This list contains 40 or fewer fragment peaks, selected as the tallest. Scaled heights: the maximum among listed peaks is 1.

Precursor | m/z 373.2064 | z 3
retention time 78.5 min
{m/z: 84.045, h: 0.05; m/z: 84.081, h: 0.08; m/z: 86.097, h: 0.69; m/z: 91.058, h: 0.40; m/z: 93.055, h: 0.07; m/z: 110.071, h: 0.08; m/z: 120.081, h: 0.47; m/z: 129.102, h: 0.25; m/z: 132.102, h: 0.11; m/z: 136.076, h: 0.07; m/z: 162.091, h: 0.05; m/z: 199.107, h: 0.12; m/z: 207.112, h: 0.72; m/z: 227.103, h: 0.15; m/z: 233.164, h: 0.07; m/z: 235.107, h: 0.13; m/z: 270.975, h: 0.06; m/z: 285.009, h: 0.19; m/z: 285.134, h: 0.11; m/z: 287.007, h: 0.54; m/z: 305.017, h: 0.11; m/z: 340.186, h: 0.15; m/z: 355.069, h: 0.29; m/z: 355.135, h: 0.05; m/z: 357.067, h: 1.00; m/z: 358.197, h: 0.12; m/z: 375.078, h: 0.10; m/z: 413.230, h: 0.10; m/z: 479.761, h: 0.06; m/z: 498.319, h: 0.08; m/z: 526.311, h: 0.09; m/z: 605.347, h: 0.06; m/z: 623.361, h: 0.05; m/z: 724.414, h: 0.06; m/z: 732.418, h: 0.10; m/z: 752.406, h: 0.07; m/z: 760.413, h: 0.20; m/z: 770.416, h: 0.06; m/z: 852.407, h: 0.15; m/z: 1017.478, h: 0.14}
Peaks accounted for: 132.102 [y1], 358.197 [y3], 770.416 [y6], 235.107 [b2], 623.361 [b5], 760.413 [b6], 340.186 [y3-18], 752.406 [y6-18], 605.347 [b5-18], 207.112 [a2], 732.418 [a6], 413.230 [KFH internal], 526.311 [LKFH internal], 84.045 [immonium E-18], 84.081 [immonium K-17], 86.097 [immonium L/I], 110.071 [immonium H], 120.081 [immonium F]
Rank 1: SFLKFHPEL
Conf.: 0.99
PTMs: none | Molecular formula: C55H80N12O13 | Calculated monoisotopic mass: 1116.5968 Da | Precursor mass error: +0.5 ppm | Explained intensity: 45% | Backbone bonds with an ion: 5 of 8

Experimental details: This sample is of Homo sapiens origin. Sample conditions: extract: MHC class I immunoprecipitated peptides. The spectra come from peptides that were not subjected to protease digestion. Note that the instrument was orbitrap.